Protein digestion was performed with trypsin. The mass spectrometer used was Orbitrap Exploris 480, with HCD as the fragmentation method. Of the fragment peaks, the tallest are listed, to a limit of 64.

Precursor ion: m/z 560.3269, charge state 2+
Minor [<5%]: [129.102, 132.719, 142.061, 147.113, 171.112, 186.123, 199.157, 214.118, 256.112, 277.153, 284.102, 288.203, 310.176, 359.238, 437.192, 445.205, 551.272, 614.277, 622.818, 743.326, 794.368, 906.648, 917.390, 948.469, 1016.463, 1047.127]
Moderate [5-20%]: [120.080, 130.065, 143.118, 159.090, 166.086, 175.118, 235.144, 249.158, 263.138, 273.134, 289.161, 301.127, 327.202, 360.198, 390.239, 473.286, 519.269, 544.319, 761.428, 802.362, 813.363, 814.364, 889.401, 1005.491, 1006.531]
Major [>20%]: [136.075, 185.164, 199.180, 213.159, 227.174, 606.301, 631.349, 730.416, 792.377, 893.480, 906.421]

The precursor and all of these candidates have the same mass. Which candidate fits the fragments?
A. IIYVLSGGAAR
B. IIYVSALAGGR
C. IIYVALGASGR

Option B, IIYVSALAGGR.

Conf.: almost certain
Fragment matches:
ion	m/z
y1	175.118
y3	289.161
y4	360.198
y5	473.286
y6	544.319
y7	631.349
y8	730.416
y9	893.480
b2	227.174
b3	390.239
a2	199.180
imm Y	136.075